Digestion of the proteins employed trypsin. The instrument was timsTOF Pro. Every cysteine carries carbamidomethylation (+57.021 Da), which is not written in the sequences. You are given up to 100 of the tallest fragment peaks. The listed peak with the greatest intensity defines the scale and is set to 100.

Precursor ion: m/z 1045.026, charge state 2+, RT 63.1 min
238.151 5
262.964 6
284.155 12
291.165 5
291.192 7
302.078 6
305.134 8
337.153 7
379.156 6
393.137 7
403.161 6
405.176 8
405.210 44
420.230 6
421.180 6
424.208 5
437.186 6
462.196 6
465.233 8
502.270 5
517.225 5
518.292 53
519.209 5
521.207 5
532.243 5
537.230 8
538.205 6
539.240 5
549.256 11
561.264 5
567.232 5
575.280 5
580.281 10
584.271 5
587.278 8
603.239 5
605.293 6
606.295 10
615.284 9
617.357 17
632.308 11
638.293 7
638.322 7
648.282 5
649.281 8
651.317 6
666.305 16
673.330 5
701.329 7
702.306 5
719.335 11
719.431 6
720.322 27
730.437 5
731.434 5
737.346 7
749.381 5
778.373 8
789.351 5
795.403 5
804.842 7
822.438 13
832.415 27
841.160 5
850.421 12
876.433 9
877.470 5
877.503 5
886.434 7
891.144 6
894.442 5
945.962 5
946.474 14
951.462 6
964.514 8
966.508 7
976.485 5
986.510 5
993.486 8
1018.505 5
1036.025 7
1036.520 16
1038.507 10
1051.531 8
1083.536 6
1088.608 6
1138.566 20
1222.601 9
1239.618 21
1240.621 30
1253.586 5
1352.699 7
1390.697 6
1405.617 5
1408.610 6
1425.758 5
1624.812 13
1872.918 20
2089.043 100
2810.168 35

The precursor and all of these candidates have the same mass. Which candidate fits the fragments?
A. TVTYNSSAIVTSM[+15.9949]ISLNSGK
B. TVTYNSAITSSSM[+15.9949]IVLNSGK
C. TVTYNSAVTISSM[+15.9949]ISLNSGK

Best fit: B

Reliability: 0.99
Assignments:
b3-H2O	284.16
y3	291.17
y4	405.21
b4	465.23
y5	518.29
b5-H2O	561.26
y6	617.36
b6-H2O	648.28
b6-NH3	649.28
b6	666.31
b7-H2O	719.34
b7-NH3	720.32
y7	730.44
b7	737.35
b8-H2O	832.42
b8	850.42
y8	877.47
y17 2+	894.44
b9	951.46
y9	964.51
precursor-H2O 2+	1036.03
precursor-NH3 2+	1036.52
b10	1038.51
y10	1051.53
y11	1138.57
y12-NH3	1222.60
y12	1239.62
y12 isotope	1240.62
y13	1352.70
y16	1624.81
precursor	2089.04